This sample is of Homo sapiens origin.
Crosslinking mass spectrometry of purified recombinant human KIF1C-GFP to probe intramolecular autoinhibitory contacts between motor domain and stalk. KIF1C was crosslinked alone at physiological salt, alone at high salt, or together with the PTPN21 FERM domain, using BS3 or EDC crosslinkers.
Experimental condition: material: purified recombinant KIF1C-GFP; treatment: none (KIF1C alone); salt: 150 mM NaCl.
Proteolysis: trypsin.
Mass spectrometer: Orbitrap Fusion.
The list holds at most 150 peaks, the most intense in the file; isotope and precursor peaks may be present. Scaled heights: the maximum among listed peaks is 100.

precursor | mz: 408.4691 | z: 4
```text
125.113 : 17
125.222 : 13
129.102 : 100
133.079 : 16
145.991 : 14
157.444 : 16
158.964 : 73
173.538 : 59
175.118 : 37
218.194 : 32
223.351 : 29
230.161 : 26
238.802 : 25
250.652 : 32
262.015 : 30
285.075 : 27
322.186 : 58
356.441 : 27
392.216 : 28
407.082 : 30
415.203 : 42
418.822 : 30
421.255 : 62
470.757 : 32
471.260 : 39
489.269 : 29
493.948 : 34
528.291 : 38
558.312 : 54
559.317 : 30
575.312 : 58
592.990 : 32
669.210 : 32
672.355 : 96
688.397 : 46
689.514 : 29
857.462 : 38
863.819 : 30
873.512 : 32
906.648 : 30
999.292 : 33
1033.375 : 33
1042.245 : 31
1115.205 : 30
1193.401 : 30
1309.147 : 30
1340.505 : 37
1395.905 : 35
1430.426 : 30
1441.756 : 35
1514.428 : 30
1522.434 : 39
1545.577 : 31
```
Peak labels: y1 +R (175.118), y2 +F (322.186), y3 +V (421.255), y4 +H (558.312), y5 +N (672.355), y7 +GK (857.462), b4 (415.203), b5 +I (528.291), y6-NH3++ (392.216), y4 isotope (559.317)
Best match: SGNRIVM(ox)GKNHVFR (99%)
Formula: C69H115N25O19S | Bonds covered: 8 of 13 | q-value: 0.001 | From protein: Kinesin-like protein KIF1C (KIF1C, O43896) | Residues: 583-596 | Measured neutral mass: 1629.847 Da | Order taken from the database: S1-R4, V6-M7, G8-K9